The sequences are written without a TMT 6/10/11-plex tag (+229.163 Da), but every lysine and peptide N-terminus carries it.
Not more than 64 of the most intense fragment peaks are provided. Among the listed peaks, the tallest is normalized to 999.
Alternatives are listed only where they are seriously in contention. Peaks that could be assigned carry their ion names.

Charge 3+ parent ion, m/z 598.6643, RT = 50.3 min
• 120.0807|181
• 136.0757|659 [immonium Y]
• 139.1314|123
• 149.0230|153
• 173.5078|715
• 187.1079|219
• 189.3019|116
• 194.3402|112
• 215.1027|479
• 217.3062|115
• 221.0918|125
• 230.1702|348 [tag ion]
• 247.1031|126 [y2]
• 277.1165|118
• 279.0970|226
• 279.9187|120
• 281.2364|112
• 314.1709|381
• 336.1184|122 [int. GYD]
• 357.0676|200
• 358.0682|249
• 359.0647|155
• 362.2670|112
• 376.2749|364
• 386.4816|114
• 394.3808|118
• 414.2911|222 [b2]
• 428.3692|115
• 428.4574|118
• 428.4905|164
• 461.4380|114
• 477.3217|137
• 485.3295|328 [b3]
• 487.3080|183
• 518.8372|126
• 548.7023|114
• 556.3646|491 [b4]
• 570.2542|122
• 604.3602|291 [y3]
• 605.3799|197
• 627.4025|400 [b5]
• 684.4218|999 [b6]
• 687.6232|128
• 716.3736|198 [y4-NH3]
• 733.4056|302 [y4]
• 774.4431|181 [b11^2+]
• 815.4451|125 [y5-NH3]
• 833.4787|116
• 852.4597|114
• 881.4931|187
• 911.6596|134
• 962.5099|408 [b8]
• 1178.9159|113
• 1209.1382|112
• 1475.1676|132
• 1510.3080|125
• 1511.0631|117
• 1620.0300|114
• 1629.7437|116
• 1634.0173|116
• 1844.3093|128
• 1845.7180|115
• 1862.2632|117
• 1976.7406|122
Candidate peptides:
1) ALAAAGYDVEKNN, very high
Modified residues: only the fixed ones
Molecular formula: C73[13C]8H130N18[15N]2O25
Error: -0.8 ppm
Bond coverage: 9 of 12
Precursor neutral mass: 1792.971 Da
Peptide ends: one end was not made by the enzyme

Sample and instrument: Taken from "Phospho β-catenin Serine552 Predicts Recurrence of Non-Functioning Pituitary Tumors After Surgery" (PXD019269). Origin (species): Homo sapiens. Sample conditions: material: pituitary tumour tissue; clinical group: non-functioning pituitary tumour; extract: TiO2 phosphopeptide enrichment; tmt channels: non-invasive/non-recurrent (126), invasive (127, 129), recurrent (130); fraction: bRPLC fraction 10. The proteins had been digested by trypsin. Data were collected with HCD fragmentation on LTQ Orbitrap.